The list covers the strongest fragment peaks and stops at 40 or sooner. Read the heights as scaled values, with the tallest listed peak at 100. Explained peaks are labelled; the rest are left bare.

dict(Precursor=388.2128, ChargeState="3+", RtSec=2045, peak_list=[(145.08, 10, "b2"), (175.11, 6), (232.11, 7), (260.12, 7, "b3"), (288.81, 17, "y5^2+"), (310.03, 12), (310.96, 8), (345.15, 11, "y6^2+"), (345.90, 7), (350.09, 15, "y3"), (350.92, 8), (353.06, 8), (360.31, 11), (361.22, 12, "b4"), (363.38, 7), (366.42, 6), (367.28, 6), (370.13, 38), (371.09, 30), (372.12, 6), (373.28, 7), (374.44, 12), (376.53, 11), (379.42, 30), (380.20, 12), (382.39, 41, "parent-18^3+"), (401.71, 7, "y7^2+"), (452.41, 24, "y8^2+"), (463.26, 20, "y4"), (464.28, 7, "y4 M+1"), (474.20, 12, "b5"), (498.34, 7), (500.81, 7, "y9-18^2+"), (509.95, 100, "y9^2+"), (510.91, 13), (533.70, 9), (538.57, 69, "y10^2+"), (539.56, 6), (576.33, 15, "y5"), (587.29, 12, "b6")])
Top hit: SGDTLLLLHHG
Chance of being right: 99%
Also possible: n/a
Formula: C51H83N15O16
Theoretical neutral mass: 1161.6142 Da
Precursor error: +2.0 ppm
Explained intensity: 59%
Bond coverage: 8 of 10
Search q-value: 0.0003
Cleavage: one end was not made by the enzyme
Stretches of unproven order: H9-G11

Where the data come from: Conditions of this sample: run type: standard; material: synthetic tryptic peptide pool. Instrument and fragmentation method: Orbitrap Fusion ETD, CID. The fragment scans are low resolution (about ±0.5 m/z). The peptides are synthetic standards.